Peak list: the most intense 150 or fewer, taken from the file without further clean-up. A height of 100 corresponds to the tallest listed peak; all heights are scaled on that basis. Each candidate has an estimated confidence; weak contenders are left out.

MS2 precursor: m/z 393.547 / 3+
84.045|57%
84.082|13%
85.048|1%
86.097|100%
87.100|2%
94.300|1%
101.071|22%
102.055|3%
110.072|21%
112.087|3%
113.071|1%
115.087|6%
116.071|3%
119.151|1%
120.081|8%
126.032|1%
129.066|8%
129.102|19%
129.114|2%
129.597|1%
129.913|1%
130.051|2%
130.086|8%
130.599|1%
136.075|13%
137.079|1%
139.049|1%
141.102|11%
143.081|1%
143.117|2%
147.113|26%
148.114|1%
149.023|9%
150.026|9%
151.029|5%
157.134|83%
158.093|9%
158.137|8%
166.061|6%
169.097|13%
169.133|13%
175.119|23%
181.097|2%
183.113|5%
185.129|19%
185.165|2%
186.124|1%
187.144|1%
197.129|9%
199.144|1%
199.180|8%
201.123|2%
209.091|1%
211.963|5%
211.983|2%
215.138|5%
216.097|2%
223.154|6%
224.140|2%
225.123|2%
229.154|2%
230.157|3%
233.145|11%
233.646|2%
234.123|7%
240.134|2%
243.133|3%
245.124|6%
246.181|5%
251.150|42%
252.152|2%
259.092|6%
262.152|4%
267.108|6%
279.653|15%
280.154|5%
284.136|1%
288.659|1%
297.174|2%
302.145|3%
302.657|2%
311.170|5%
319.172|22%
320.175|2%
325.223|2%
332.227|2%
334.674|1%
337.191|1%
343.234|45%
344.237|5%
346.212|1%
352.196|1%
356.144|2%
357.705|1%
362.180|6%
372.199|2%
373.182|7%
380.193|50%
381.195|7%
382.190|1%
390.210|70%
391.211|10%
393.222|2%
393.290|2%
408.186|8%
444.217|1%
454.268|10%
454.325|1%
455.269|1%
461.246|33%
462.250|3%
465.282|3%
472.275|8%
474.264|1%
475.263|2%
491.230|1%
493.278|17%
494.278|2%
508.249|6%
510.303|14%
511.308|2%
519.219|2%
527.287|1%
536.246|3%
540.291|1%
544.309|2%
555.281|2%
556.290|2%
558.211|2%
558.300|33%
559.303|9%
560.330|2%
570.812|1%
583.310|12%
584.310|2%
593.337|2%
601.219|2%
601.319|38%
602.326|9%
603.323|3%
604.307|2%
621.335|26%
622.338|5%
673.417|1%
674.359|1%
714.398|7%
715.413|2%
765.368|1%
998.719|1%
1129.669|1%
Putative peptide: LHELQPAAGSR
Estimated confidence: very strong, 99%
Alternative assignments: none
Modified residues: none
Formula: C50H83N17O16
Theoretical neutral mass: 1177.6204 Da
Share of listed intensity explained: 57%
Observed mass: 1177.619 Da
Order not fixed by the main ion series: L1-H2
Annotated peaks:
86.097 imm L/I
390.210 y4
84.045 imm E-H2O
380.193 b3
251.150 b2
461.246 y5
558.300 y6
621.335 b5
175.119 y1
319.172 y3
101.071 imm Q
110.072 imm H
493.278 b4
279.653 y6^2
169.097 PA internal
141.102 PA-CO internal
391.211 y4 M+1
559.303 y6 M+1
158.093 y1-NH3
129.066 AG internal
373.182 y4-NH3
381.195 b3 M+1
508.249 HELQ internal
267.108 HE internal
362.180 b3-H2O
245.124 y2-NH3
115.087 AA-CO internal
223.154 a2
215.138 EL-CO internal
311.170 b5^2
280.154 y6^2 M+1
622.338 b5 M+1
262.152 y2
462.250 y5 M+1
302.145 y3-NH3
465.282 a4
112.087 imm R-NH3
102.055 imm E
243.133 EL internal
302.657 b5-NH3^2
320.175 y3 M+1
604.307 b5-NH3
494.278 b4 M+1
225.123 EL-H2O internal
593.337 a5
87.100 imm L/I M+1
252.152 b2 M+1
240.134 PAA internal
475.263 b4-H2O
129.114 imm R
372.199 y4-H2O
216.097 AGS internal
334.674 y7-H2O^2
540.291 y6-H2O
352.196 a3
143.081 AA internal
85.048 imm E-H2O M+1
444.217 y5-NH3

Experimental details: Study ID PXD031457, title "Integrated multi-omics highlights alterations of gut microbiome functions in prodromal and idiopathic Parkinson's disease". Recorded for this sample: organism: human gut metagenome; material: feces. The proteins underwent trypsin digestion. Instrument used: Q Exactive HF.